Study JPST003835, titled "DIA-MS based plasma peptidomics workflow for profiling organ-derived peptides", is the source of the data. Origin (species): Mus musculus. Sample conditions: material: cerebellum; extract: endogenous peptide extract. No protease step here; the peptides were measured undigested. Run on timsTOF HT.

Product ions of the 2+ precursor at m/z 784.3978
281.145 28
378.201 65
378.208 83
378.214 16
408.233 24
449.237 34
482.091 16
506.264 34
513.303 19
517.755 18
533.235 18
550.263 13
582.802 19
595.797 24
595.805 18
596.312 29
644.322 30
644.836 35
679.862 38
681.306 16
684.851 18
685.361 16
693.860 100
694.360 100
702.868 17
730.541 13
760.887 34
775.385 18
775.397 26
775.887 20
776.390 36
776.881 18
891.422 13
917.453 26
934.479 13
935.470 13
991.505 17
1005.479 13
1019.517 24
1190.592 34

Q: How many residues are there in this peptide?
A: Residues: 15.

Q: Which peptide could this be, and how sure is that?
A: KGNYSERVGAGAPVY
Confidence in the match: firm
Next best: nothing close

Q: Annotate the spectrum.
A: 693.860 [b14^2+]; 694.360 [b14^2+ 13C]; 378.201 [y3]; 776.390 [p-NH3^2+ 13C]; 449.237 [y4]; 506.264 [y5]; 1190.592 [b12]; 644.322 [b13^2+]; 281.145 [y2]; 775.397 [p-H2O^2+]; 917.453 [b8-NH3]; 595.797 [b12^2+]; 775.887 [p-NH3^2+]; 684.851 [b14-H2O^2+]; 533.235 [b5-NH3]; 991.505 [b9]; 934.479 [b8]; 550.263 [b5]

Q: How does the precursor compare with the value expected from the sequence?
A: Computed m/z 784.3968, giving +1.3 ppm error.